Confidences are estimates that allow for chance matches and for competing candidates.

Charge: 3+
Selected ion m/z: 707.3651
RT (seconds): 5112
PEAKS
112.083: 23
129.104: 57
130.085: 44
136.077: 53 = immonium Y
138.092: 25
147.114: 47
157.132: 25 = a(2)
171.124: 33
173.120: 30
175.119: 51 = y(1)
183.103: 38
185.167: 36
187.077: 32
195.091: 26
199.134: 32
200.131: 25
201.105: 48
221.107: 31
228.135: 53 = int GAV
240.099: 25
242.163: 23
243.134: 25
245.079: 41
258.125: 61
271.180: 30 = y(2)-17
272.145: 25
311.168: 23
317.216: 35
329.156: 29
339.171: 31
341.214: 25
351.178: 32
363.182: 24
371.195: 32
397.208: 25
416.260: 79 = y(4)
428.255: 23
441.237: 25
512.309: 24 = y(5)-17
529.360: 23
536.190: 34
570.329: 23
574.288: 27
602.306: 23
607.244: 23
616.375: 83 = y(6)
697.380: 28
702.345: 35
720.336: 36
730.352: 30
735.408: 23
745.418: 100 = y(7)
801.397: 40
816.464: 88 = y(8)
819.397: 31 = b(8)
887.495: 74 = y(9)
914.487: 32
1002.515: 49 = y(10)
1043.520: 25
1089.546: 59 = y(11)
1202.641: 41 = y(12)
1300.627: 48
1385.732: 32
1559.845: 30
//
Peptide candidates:
1. IADEYGAVVLSDAAESLGAIR (99%)
Modifications: none
Mass error: -2.9 ppm
Matched intensity: 35%
Backbone bonds with an ion: 10 of 20
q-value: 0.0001
From protein: Predicted pyridoxal phosphate-dependent enzyme apparently involved in regulation of cell wall biogenesis (Cgl0348, Q8NTF9)
Protein positions: 150-170
Measured neutral mass: 2119.073 Da
Stretches of unproven order: I1-V8, S16-L17, G18-I20

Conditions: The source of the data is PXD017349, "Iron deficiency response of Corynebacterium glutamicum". Biological source: Corynebacterium glutamicum ATCC 13032. Sample conditions: strain: ATCC 13032; genotype: wild type; material: cells; medium: glucose minimal medium; time: late exponential phase; treatment: regular iron; dose: 36 µM iron. The proteins were cleaved with trypsin. Mass spectrometer used: TripleTOF 6600.